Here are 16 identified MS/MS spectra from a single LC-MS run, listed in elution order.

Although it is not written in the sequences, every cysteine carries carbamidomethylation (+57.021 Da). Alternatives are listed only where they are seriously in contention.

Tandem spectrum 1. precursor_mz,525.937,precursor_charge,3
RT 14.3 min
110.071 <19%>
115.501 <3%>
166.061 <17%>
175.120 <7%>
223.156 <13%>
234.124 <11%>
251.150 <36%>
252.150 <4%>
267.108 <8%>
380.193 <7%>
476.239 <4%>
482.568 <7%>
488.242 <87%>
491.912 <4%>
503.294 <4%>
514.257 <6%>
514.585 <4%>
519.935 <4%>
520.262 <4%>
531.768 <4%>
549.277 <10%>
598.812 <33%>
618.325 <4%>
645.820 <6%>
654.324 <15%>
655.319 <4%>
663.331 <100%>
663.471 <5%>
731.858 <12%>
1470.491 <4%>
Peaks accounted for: 175.120 (y1) | 503.294 (y4) | 252.150 (y4 2+) | 618.325 (y5) | 549.277 (y9 2+) | 598.812 (y10 2+) | 663.331 (y11 2+) | 731.858 (y12 2+) | 488.242 (y12 3+) | 251.150 (b2) | 380.193 (b3) | 654.324 (y11-H2O 2+) | 223.156 (a2) | 519.935 (p-H2O 3+) | 520.262 (p-NH3 3+) | 267.108 (int HE) | 110.071 (immonium H)
Interpretation: LHEVGHERDSLQR - secure, 99%
Matched intensity: 82%

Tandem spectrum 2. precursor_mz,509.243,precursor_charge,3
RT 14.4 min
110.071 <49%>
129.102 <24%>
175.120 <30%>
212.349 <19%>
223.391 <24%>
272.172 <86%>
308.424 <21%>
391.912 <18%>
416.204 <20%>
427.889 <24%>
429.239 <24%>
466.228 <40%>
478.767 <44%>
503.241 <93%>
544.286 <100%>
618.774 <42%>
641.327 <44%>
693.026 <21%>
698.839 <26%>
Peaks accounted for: 175.120 (y1) | 272.172 (y2) | 478.767 (y8 2+) | 544.286 (y9 2+) | 641.327 (y11 2+) | 427.889 (y11 3+) | 698.839 (y12 2+) | 466.228 (y12 3+) | 618.774 (b11-H2O 2+) | 503.241 (p-H2O 3+) | 110.071 (immonium H)
Interpretation: EDGHMVTARQEPR - secure, 99%
Matched intensity: 77%

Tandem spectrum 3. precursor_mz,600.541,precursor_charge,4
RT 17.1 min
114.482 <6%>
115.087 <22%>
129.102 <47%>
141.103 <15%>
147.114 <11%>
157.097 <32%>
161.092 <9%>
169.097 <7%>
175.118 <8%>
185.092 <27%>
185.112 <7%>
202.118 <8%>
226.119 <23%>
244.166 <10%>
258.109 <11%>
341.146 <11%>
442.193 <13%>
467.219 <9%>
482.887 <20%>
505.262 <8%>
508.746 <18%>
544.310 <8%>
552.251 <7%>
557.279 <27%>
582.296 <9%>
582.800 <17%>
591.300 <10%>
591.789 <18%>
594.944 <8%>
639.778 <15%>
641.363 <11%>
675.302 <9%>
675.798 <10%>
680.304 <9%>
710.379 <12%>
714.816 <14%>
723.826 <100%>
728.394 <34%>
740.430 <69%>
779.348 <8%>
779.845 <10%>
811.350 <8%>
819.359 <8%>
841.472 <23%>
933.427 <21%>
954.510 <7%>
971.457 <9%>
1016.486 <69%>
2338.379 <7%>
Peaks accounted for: 147.114 (y1) | 169.097 (y4 3+) | 933.427 (y8) | 467.219 (y8 2+) | 639.778 (y12 2+) | 675.302 (y13 2+) | 723.826 (y14 2+) | 482.887 (y14 3+) | 641.363 (b7) | 728.394 (b8) | 129.102 (y1-H2O) | 714.816 (y14-H2O 2+) | 779.348 (y15-NH3 2+) | 710.379 (b8-H2O) | 258.109 (int GAE) | 442.193 (int ESPQ) | 675.798 (y13 2+ isotope) | 779.845 (y15-NH3 2+ isotope)
Interpretation: KLAAGAESPQPASGNSPSEDDRSK - probable, 90%
Matched intensity: 41%; Species: Mus musculus

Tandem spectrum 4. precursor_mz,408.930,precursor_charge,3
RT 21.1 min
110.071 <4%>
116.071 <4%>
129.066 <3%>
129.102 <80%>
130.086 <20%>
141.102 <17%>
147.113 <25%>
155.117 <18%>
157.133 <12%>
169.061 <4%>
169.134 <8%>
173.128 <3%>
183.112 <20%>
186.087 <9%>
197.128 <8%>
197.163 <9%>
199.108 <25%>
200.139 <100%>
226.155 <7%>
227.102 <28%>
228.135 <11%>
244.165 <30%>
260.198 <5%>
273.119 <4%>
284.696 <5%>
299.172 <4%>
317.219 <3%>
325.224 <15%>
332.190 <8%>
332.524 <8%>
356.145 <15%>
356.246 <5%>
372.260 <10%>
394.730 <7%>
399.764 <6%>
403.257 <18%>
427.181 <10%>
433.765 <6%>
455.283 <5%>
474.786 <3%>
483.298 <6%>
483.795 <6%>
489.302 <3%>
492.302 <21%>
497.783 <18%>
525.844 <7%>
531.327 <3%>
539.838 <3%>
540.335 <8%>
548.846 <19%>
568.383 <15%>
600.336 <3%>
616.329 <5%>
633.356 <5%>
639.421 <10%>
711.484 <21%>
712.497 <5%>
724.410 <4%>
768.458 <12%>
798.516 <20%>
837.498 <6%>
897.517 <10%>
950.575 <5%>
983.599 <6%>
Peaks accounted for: 147.113 (y1) | 260.198 (y2) | 711.484 (y6) | 356.246 (y6 2+) | 798.516 (y7) | 399.764 (y7 2+) | 983.599 (y9) | 492.302 (y9 2+) | 548.846 (y10 2+) | 433.765 (b8 2+) | 483.298 (b9 2+) | 539.838 (b10 2+) | 129.102 (y1-H2O) | 130.086 (y1-NH3) | 455.283 (y8-NH3 2+) | 483.795 (y9-NH3 2+) | 540.335 (y10-NH3 2+) | 141.102 (b3-H2O 2+) | 474.786 (b9-NH3 2+) | 531.327 (b10-NH3 2+) | 403.257 (p-NH3 3+) | 273.119 (int GQS) | 299.172 (int IGQ)
Interpretation: KIGQSPVRVLK - secure, 99%
Matched intensity: 39%; Species: Mus musculus
Another precursor seems to contribute: NIPEEAPVKPK (3+), giving 228.135 (b2) | 244.165 (y2) | 372.260 (y3) | 568.383 (y5) | 639.421 (y6) | 768.458 (y7)

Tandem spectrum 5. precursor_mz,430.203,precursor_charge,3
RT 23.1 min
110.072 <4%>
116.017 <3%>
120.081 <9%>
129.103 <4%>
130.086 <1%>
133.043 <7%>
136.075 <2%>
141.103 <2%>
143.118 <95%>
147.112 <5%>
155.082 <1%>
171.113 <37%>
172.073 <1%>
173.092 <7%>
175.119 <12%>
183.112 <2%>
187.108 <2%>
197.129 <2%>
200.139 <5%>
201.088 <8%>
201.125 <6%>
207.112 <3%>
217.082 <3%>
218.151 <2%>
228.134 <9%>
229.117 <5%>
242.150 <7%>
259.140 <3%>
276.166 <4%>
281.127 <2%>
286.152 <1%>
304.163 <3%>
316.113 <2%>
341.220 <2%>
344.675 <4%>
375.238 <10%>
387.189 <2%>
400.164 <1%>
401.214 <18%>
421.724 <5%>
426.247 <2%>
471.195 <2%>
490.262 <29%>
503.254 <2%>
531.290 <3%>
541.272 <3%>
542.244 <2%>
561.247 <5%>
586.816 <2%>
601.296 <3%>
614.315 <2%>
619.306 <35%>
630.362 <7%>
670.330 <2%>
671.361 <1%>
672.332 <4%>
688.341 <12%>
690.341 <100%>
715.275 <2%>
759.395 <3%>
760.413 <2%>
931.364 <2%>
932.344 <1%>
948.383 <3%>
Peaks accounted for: 175.119 (y1) | 304.163 (y2) | 401.214 (y3) | 561.247 (y4) | 281.127 (y4 2+) | 948.383 (y8) | 228.134 (b2) | 341.220 (b3) | 614.315 (b6) | 286.152 (y2-H2O) | 715.275 (y6-NH3) | 931.364 (y8-NH3) | 200.139 (a2) | 133.043 (immonium C(cam))
Interpretation: INISEGNCPER - probable, 90%
Matched intensity: 14%

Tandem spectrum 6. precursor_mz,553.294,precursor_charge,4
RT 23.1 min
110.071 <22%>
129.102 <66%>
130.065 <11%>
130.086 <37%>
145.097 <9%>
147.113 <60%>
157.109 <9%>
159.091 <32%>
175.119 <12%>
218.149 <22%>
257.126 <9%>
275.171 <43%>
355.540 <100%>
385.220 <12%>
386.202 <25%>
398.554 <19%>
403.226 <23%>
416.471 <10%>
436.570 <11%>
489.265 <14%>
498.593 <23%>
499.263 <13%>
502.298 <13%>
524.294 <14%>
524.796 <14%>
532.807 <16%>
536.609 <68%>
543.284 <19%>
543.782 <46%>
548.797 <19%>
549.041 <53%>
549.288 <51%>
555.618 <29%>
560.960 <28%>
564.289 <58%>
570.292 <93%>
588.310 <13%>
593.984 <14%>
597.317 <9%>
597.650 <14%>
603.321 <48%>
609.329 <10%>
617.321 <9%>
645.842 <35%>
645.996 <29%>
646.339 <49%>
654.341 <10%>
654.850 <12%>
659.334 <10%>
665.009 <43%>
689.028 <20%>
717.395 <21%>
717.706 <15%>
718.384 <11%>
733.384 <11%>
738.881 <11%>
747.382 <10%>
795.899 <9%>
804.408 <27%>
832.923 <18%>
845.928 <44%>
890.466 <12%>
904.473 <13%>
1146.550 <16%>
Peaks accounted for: 147.113 (y1) | 218.149 (y2) | 275.171 (y3) | 403.226 (y4) | 502.298 (y5) | 717.395 (y7) | 1146.550 (y11) | 157.109 (b2 2+) | 532.807 (b9 2+) | 355.540 (b9 3+) | 597.317 (b10 2+) | 398.554 (b10 3+) | 654.341 (b12 2+) | 436.570 (b12 3+) | 747.382 (b13 2+) | 498.593 (b13 3+) | 804.408 (b14 2+) | 536.609 (b14 3+) | 570.292 (b15 3+) | 904.473 (b16 2+) | 603.321 (b16 3+) | 645.996 (b17 3+) | 665.009 (b18 3+) | 129.102 (y1-H2O) | 130.086 (y1-NH3) | 385.220 (y4-H2O) | 386.202 (y4-NH3) | 524.294 (b9-NH3 2+) | 617.321 (b11-NH3 2+) | 645.842 (b12-NH3 2+) | 738.881 (b13-NH3 2+) | 795.899 (b14-NH3 2+) | 845.928 (b15-H2O 2+) | 548.797 (p-H2O 4+) | 549.041 (p-NH3 4+) | 257.126 (int QGA) | 499.263 (int QRVD) | 159.091 (immonium W) | 524.796 (b9-NH3 2+ isotope) | 549.288 (p-NH3 4+ isotope) | 646.339 (b12-NH3 2+ isotope)
Interpretation: RRPGVQRVDEGGWNTVQGAK - secure, 99%
Matched intensity: 75%

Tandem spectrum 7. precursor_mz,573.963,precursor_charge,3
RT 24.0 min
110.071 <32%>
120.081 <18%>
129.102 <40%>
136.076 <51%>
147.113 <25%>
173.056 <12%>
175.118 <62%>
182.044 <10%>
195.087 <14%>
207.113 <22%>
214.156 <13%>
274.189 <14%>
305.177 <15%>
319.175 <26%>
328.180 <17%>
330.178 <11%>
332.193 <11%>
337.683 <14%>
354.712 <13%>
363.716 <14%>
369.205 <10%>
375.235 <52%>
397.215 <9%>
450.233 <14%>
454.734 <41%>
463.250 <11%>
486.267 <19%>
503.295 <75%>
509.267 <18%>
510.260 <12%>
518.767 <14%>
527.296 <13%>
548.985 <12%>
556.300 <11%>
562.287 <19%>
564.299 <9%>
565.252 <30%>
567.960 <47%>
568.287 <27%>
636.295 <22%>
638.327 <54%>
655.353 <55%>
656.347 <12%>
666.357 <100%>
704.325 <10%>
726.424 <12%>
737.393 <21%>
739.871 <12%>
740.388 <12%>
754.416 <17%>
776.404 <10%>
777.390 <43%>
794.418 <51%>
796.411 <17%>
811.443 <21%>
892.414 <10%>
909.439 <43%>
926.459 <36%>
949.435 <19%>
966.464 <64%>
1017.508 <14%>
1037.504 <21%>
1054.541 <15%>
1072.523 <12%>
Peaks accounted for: 175.118 (y1) | 274.189 (y2) | 375.235 (y3) | 503.295 (y4) | 666.357 (y5) | 794.418 (y6) | 909.439 (y7) | 966.464 (y8) | 739.871 (y12 2+) | 796.411 (y13 2+) | 527.296 (b4) | 655.353 (b5) | 328.180 (b5 2+) | 754.416 (b6) | 811.443 (b7) | 926.459 (b8) | 1054.541 (b9) | 486.267 (y4-NH3) | 776.404 (y6-H2O) | 777.390 (y6-NH3) | 892.414 (y7-NH3) | 949.435 (y8-NH3) | 510.260 (b4-NH3) | 638.327 (b5-NH3) | 319.175 (b5-H2O 2+) | 737.393 (b6-NH3) | 369.205 (b6-NH3 2+) | 397.215 (b7-H2O 2+) | 454.734 (b8-H2O 2+) | 1037.504 (b9-NH3) | 518.767 (b9-H2O 2+) | 214.156 (a2) | 726.424 (a6) | 567.960 (p-H2O 3+) | 568.287 (p-NH3 3+) | 173.056 (int GD) | 136.076 (immonium Y)
Interpretation: QLREQVGDQYQTVR - secure, 99%
Matched intensity: 72%; Species: Mus musculus

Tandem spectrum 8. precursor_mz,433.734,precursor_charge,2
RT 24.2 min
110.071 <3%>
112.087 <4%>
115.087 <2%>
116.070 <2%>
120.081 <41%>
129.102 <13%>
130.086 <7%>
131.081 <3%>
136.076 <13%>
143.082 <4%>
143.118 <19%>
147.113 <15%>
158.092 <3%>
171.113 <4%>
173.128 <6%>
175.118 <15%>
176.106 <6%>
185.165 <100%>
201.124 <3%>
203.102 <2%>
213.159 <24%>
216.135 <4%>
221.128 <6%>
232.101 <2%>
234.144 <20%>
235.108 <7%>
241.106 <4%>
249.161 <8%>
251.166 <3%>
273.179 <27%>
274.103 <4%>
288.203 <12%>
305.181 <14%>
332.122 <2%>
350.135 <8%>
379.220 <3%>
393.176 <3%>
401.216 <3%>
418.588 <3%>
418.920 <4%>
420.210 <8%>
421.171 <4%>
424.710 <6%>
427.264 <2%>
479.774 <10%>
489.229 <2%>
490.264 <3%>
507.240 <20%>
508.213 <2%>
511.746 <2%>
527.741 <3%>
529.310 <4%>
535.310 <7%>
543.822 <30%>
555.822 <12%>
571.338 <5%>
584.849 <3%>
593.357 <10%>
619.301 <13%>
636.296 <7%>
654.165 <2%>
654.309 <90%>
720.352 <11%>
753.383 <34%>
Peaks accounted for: 147.113 (y1) | 234.144 (y2) | 305.181 (y3) | 420.210 (y4) | 507.240 (y5) | 654.309 (y6) | 753.383 (y7) | 213.159 (b2) | 720.352 (b7) | 129.102 (y1-H2O) | 130.086 (y1-NH3) | 216.135 (y2-H2O) | 489.229 (y5-H2O) | 636.296 (y6-H2O) | 185.165 (a2) | 235.108 (int FS) | 274.103 (int SDA) | 332.122 (int FSD-H2O) | 350.135 (int FSD) | 421.171 (int FSDA) | 120.081 (immonium F)
Interpretation: IVFSDASK - secure, 99%
Matched intensity: 61%; Species: Mus musculus

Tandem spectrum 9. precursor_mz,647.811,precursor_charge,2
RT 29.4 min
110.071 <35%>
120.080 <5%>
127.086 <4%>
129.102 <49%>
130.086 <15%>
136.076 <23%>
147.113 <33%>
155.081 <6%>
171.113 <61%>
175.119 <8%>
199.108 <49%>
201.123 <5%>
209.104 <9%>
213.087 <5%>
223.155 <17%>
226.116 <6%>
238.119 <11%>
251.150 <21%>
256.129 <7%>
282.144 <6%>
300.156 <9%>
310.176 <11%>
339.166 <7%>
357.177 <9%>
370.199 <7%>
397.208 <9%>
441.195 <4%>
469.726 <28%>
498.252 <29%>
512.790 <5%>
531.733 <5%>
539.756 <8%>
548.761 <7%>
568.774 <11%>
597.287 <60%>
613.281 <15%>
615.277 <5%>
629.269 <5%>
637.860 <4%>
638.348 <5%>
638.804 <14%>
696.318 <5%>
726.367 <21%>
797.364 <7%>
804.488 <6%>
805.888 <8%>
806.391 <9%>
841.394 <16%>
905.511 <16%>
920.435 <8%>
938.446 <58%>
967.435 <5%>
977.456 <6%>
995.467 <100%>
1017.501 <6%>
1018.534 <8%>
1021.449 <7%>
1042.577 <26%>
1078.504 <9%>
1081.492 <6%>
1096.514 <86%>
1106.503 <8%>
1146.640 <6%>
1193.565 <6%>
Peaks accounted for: 147.113 (y1) | 310.176 (y2) | 397.208 (y3) | 498.252 (y4) | 613.281 (y5) | 726.367 (y6) | 841.394 (y7) | 938.446 (y8) | 469.726 (y8 2+) | 995.467 (y9) | 1096.514 (y10) | 548.761 (y10 2+) | 1193.565 (y11) | 597.287 (y11 2+) | 199.108 (b2) | 300.156 (b3) | 357.177 (b4) | 797.364 (b8) | 129.102 (y1-H2O) | 130.086 (y1-NH3) | 920.435 (y8-H2O) | 977.456 (y9-H2O) | 1078.504 (y10-H2O) | 539.756 (y10-H2O 2+) | 282.144 (b3-H2O) | 339.166 (b4-H2O) | 967.435 (b10-H2O) | 171.113 (a2) | 638.804 (p-H2O 2+) | 127.086 (int GP-CO) | 155.081 (int GP) | 213.087 (int PD) | 238.119 (int PTG-H2O) | 256.129 (int PTG) | 441.195 (int PDLD) | 136.076 (immonium Y)
Interpretation: TPTGPDLDTSYK - secure, 99%
Matched intensity: 75%; Species: Mus musculus

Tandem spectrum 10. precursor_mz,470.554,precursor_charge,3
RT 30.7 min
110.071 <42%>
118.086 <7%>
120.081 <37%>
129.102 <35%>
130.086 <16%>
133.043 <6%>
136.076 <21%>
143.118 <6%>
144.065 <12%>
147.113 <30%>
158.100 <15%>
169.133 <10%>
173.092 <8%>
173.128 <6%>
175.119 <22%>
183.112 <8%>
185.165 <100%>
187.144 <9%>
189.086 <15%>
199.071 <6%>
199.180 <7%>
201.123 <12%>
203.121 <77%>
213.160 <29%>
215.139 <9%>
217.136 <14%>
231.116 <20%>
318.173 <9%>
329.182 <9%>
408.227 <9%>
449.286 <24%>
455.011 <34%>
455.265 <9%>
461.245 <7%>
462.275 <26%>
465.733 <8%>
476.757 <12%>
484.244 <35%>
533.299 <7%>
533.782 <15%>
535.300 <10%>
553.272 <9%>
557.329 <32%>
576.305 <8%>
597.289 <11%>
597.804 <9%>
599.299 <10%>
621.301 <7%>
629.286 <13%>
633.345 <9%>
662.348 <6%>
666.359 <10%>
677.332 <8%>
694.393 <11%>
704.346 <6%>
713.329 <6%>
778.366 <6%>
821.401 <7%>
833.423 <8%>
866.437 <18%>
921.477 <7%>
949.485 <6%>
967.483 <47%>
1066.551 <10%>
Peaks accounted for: 147.113 (y1) | 633.345 (y5) | 833.423 (y7) | 597.289 (y10 2+) | 129.102 (y1-H2O) | 130.086 (y1-NH3) | 199.071 (b2-H2O) | 189.086 (a2) | 133.043 (immonium C(cam))
Interpretation: DTSCLAERWSGK - probable, 90%
Matched intensity: 13%; Species: Mus musculus

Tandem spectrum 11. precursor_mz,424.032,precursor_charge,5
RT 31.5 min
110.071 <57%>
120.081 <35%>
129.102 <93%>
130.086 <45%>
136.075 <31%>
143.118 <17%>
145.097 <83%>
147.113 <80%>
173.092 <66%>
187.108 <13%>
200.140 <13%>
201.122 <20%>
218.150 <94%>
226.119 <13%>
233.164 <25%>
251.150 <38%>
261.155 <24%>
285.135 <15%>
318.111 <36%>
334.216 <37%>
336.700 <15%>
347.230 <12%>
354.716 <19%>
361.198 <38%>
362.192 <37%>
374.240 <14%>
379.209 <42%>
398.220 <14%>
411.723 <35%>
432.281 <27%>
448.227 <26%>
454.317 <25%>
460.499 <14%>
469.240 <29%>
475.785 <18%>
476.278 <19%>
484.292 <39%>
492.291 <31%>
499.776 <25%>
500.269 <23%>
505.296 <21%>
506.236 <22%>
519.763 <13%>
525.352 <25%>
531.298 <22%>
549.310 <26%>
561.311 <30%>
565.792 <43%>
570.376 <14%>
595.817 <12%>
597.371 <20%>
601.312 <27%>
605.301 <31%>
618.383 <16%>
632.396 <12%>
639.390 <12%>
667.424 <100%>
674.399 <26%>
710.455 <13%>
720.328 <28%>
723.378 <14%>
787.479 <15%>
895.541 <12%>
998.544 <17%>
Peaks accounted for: 147.113 (y1) | 218.150 (y2) | 723.378 (y6) | 362.192 (y6 2+) | 411.723 (y7 2+) | 469.240 (y8 2+) | 519.763 (y9 2+) | 398.220 (b3) | 475.785 (b8 2+) | 129.102 (y1-H2O) | 130.086 (y1-NH3) | 200.140 (y2-H2O) | 201.122 (y2-NH3) | 531.298 (b9-NH3 2+) | 233.164 (a2) | 506.236 (int YRAD) | 110.071 (immonium H) | 120.081 (immonium F) | 136.075 (immonium Y)
Interpretation: LFHVRPVTQTDVYRADAK - secure, 99%
Matched intensity: 37%
Another precursor seems to contribute: RQYLLLHSLK (3+), giving 347.230 (y3) | 448.227 (b3) | 561.311 (b4) | 597.371 (y5) | 674.399 (b5) | 710.455 (y6) | 787.479 (b6)

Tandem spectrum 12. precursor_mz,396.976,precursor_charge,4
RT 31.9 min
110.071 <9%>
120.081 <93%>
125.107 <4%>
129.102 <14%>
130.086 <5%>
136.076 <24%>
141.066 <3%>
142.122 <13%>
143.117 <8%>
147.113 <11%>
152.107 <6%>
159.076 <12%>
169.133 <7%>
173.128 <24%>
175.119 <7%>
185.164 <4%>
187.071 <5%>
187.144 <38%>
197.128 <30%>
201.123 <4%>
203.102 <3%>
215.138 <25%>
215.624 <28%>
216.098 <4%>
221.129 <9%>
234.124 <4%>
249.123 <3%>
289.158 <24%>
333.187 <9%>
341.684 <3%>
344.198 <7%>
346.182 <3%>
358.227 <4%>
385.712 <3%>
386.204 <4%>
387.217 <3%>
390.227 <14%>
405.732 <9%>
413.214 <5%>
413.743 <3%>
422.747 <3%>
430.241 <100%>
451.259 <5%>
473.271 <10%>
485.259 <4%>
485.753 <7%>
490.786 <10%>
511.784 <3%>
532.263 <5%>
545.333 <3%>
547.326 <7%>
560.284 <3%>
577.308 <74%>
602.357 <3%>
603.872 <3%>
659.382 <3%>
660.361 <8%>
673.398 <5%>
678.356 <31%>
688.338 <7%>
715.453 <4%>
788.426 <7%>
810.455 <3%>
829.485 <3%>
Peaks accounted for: 147.113 (y1) | 673.398 (y5) | 810.455 (y6) | 405.732 (y6 2+) | 490.786 (y8 2+) | 547.326 (y9 2+) | 603.872 (y10 2+) | 129.102 (y1-H2O) | 130.086 (y1-NH3) | 659.382 (y11-NH3 2+) | 110.071 (immonium H) | 136.076 (immonium Y)
Interpretation: YSQLLGLHEQLRK - probable, 90%
Matched intensity: 13%

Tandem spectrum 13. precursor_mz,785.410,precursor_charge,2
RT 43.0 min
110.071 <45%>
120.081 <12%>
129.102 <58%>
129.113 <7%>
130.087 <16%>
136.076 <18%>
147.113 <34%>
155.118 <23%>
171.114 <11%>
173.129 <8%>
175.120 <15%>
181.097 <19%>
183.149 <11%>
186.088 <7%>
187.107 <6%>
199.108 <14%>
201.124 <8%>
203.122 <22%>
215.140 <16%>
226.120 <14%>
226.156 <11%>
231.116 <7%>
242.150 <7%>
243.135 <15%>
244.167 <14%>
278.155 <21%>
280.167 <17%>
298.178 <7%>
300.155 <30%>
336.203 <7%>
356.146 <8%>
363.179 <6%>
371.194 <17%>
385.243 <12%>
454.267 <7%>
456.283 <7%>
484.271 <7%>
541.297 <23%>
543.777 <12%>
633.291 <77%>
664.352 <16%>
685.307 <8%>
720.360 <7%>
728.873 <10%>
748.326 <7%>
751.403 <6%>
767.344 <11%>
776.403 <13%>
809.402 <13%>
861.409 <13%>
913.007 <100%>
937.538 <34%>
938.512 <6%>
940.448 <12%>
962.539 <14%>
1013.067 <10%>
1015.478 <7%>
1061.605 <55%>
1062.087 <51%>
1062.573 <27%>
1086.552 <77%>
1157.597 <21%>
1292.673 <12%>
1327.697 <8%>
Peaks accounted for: 147.113 (y1) | 278.155 (y2) | 633.291 (y5) | 748.326 (y6) | 861.409 (y7) | 1086.552 (y9) | 543.777 (y9 2+) | 1157.597 (y10) | 1327.697 (y12) | 664.352 (y12 2+) | 728.873 (y13 2+) | 243.135 (b2) | 300.155 (b3) | 484.271 (b5) | 937.538 (b9) | 1292.673 (b12) | 129.102 (y1-H2O) | 130.087 (y1-NH3) | 720.360 (y13-NH3 2+) | 215.140 (a2) | 456.283 (a5) | 776.403 (p-H2O 2+) | 242.150 (int GLA) | 356.146 (int PEE) | 371.194 (int EGLA) | 454.267 (int PKLD)
Interpretation: IEGLAPKLDPEEMK - secure, 99%
Matched intensity: 45%

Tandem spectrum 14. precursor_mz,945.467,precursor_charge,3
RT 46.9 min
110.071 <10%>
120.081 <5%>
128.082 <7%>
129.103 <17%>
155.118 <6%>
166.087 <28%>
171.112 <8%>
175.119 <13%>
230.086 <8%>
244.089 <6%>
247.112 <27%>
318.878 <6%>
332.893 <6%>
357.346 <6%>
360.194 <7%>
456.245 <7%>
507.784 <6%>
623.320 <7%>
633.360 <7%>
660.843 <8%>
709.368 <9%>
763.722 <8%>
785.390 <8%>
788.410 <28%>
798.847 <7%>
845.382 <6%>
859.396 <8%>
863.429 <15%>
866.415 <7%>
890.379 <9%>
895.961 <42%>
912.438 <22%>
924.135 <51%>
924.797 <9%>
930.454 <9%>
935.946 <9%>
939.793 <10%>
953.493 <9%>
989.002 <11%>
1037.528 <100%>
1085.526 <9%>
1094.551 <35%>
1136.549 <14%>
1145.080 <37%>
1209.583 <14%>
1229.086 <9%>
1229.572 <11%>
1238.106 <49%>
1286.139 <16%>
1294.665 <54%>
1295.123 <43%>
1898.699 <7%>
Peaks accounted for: 175.119 (y1) | 660.843 (y11 2+) | 788.410 (y14 2+) | 895.961 (y16 2+) | 953.493 (y17 2+) | 989.002 (y18 2+) | 1037.528 (y19 2+) | 1094.551 (y20 2+) | 1145.080 (y21 2+) | 1209.583 (y22 2+) | 1238.106 (y23 2+) | 1294.665 (y24 2+) | 863.429 (y24 3+) | 247.112 (b2) | 360.194 (b3) | 1085.526 (y20-H2O 2+) | 1136.549 (y21-NH3 2+) | 1229.086 (y23-H2O 2+) | 1229.572 (y23-NH3 2+) | 1286.139 (y24-NH3 2+) | 912.438 (b18-NH3 2+) | 924.135 (p-CH4SO 3+) | 939.793 (p-NH3 3+) | 171.112 (int LG) | 120.081 (immonium F)
Interpretation: VM[+15.9949]LGETNPADSKPGTIRGDFCIQVGR - probable, 90%
Matched intensity: 69%

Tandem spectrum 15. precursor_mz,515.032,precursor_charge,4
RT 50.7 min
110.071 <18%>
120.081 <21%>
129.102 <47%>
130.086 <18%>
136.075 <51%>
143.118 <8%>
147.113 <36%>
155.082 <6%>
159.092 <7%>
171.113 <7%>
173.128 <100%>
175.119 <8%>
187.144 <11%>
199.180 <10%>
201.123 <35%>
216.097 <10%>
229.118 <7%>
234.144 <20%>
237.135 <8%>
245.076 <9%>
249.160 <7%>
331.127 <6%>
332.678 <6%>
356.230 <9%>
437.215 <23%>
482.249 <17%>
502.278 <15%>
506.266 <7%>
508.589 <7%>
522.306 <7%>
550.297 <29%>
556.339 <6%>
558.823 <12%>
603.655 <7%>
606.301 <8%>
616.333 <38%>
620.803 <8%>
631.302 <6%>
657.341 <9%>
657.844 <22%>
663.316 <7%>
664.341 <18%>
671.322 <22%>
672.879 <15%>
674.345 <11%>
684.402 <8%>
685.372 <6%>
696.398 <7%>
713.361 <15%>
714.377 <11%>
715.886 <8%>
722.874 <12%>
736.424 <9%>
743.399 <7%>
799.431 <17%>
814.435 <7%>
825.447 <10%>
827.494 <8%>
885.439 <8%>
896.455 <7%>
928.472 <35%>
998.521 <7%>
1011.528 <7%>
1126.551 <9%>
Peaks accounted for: 147.113 (y1) | 234.144 (y2) | 502.278 (y9 2+) | 558.823 (y10 2+) | 616.333 (y11 2+) | 672.879 (y12 2+) | 237.135 (b2) | 437.215 (b4) | 550.297 (b5) | 713.361 (b6) | 129.102 (y1-H2O) | 130.086 (y1-NH3) | 556.339 (y5-H2O) | 522.306 (a5) | 110.071 (immonium H) | 136.075 (immonium Y)
Interpretation: HVEAIYIDIADRSQVLSK - secure, 99%
Matched intensity: 37%; Species: Mus musculus

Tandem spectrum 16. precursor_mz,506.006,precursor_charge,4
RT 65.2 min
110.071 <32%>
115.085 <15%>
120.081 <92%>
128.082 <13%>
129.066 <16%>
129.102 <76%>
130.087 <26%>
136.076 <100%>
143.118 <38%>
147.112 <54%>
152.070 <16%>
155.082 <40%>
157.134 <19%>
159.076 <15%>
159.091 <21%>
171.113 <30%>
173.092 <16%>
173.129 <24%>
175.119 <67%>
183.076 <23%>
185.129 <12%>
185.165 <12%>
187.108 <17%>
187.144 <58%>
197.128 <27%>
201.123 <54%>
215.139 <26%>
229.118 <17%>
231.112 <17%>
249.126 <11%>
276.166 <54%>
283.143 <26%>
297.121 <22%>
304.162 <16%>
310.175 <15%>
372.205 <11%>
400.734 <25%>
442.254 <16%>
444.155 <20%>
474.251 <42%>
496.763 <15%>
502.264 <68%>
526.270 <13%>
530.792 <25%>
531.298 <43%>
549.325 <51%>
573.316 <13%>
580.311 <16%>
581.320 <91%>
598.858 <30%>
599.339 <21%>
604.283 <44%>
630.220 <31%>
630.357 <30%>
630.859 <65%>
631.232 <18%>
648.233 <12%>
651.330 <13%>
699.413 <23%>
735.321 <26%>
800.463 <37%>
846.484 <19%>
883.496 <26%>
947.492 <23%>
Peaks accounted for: 175.119 (y1) | 276.166 (y2) | 502.264 (y4) | 630.357 (y5) | 800.463 (y7) | 400.734 (y7 2+) | 947.492 (y8) | 474.251 (y8 2+) | 530.792 (y9 2+) | 581.320 (y10 2+) | 630.859 (y11 2+) | 648.233 (b6) | 883.496 (y8-CH4SO) | 442.254 (y8-CH4SO 2+) | 598.858 (y11-CH4SO 2+) | 183.076 (b2-H2O) | 297.121 (b3-H2O) | 444.155 (b4-H2O) | 630.220 (b6-H2O) | 173.092 (a2)
Interpretation: EANM[+15.9949]EGIVTIM[+15.9949]GLKPETR - secure, 99%
Matched intensity: 36%; Species: Mus musculus

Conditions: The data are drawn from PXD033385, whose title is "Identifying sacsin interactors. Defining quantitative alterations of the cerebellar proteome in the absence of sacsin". Species in the dataset: Homo sapiens and Mus musculus. The proteins were cleaved with trypsin. Fragmentation type: HCD.